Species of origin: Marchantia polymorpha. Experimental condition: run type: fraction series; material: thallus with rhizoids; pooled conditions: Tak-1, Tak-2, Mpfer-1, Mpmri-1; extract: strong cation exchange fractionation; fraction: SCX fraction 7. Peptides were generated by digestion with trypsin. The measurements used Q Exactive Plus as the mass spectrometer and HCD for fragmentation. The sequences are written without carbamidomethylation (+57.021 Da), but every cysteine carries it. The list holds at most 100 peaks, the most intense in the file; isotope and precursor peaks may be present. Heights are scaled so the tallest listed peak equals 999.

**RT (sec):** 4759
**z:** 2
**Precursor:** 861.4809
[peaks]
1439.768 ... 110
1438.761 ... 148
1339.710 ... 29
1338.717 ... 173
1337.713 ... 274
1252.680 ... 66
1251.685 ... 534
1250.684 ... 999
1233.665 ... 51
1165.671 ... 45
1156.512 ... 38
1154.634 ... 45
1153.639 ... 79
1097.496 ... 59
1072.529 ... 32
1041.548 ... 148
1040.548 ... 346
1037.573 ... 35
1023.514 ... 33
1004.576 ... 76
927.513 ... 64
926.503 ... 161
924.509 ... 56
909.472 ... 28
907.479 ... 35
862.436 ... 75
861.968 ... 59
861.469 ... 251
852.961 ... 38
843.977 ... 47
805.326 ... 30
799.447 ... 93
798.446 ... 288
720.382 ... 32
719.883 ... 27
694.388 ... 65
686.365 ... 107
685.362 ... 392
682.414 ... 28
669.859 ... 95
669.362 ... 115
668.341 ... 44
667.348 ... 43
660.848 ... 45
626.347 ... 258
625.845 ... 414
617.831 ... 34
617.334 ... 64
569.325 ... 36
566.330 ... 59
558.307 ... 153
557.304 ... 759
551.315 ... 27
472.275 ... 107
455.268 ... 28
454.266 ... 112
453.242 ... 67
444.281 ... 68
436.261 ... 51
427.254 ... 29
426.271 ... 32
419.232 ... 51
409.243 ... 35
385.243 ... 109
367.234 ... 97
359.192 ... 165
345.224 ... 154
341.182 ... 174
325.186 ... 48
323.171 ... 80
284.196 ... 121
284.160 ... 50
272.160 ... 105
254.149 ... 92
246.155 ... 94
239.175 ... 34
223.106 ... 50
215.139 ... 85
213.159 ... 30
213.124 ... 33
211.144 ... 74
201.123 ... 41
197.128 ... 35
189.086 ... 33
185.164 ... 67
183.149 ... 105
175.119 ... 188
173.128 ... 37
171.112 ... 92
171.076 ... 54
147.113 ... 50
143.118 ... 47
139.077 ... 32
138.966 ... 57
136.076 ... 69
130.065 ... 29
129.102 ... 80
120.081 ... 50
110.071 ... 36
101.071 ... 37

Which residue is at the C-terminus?
R, arginine.

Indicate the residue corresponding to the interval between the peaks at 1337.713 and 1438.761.
The gap amounts to 101.048; the matching residue is threonine (T) at residue mass 101.048.

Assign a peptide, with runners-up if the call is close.
IGITSPINQIQPDVAR (99%)

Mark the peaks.
1250.68 y11; 557.30 y5; 1251.69 y11 isotope; 625.85 y11++; 685.36 y6; 1040.55 y9; 798.45 y7; 1337.71 y12; 626.35 y11++ isotope; 175.12 y1; 1338.72 y12 isotope; 359.19 GITS internal; 926.50 y8; 345.22 y3; 558.31 y5 isotope; 1438.76 y13; 1041.55 y9 isotope; 284.20 b3; 669.36 y12++; 454.27 b5-H2O; 1439.77 y13 isotope; 385.24 b4; 472.28 b5; 686.37 y6 isotope; 183.15 PI-CO internal; 272.16 GIT internal; 367.23 b4-H2O; 669.86 y12++ isotope; 246.16 y2; 799.45 y7 isotope; 171.11 b2; 254.15 GIT-H2O internal; 215.14 IT internal; 1153.64 y10; 211.14 PI internal; 444.28 a5; 453.24 PINQ internal; 1252.68 y11 2nd isotope; 694.39 PINQIQ internal; 927.51 y8 isotope; 617.33 y11-NH3++; 566.33 PINQI internal; 924.51 b9; 171.08 TS-H2O internal; 1233.67 y11-NH3; 325.19 PIN internal; 143.12 a2; 1154.63 y10 isotope; 660.85 y12-NH3++; 668.34 y6-NH3; 667.35 y6-H2O; 852.96 p-NH3++; 101.07 immonium Q; 569.33 b6; 907.48 b9-NH3; 197.13 IT-H2O internal; 617.83 y11-NH3++ isotope; 189.09 TS internal; 1023.51 y9-NH3; 720.38 y13++ isotope; 1339.71 y12 2nd isotope; 682.41 b7; 909.47 y8-NH3; 455.27 b5-H2O isotope; 719.88 y13++; 551.32 b6-H2O

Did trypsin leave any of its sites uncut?
It has none.

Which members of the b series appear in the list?
b2, b3, b4, b5, b6, b7 and b9.

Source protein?
Zinc finger CCCH domain-containing protein 19 (Mp_4g08690, A0AAF6B7U4), residues 273 to 288 (shared; other genes: 1).

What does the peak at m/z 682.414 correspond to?
The annotation at m/z 682.414 is b7, which stands for the first 7 residues (IGITSPI), charge 1+.